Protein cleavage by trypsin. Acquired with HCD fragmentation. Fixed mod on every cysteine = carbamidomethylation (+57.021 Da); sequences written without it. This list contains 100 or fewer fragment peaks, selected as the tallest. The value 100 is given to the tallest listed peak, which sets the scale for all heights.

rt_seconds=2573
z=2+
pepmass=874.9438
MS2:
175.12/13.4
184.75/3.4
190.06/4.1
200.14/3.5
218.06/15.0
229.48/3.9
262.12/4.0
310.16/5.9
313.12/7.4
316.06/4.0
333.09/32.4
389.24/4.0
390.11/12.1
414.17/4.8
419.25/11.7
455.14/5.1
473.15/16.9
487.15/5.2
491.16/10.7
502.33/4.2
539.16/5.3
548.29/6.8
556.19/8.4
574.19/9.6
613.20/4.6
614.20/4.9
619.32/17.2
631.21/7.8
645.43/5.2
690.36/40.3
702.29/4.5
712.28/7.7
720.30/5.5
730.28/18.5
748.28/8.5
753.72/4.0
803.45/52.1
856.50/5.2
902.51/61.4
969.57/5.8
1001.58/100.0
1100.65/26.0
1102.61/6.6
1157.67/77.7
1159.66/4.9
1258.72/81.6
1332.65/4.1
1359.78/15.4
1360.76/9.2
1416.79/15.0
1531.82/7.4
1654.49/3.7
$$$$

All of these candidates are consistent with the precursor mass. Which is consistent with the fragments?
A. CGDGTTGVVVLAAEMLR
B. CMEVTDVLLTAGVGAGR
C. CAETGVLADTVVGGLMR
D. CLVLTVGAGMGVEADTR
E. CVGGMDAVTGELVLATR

Pick A, CGDGTTGVVVLAAEMLR.

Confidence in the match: almost certain, 99%
Annotation:
m/z 175.12: y1 +R
m/z 419.25: y3 +ML
m/z 548.29: y4 +E
m/z 619.32: y5 +A
m/z 690.36: y6 +A
m/z 803.45: y7 +L
m/z 902.51: y8 +V
m/z 1001.58: y9 +V
m/z 1100.65: y10 +V
m/z 1157.67: y11 +G
m/z 1258.72: y12 +T
m/z 1359.78: y13 +T
m/z 1416.79: y14 +G
m/z 1531.82: y15 +D
m/z 218.06: b2 +CG
m/z 333.09: b3 +D
m/z 390.11: b4 +G
m/z 491.16: b5 +T
m/z 473.15: b5-H2O
m/z 574.19: b6-H2O
m/z 631.21: b7-H2O
m/z 730.28: b8-H2O
m/z 190.06: a2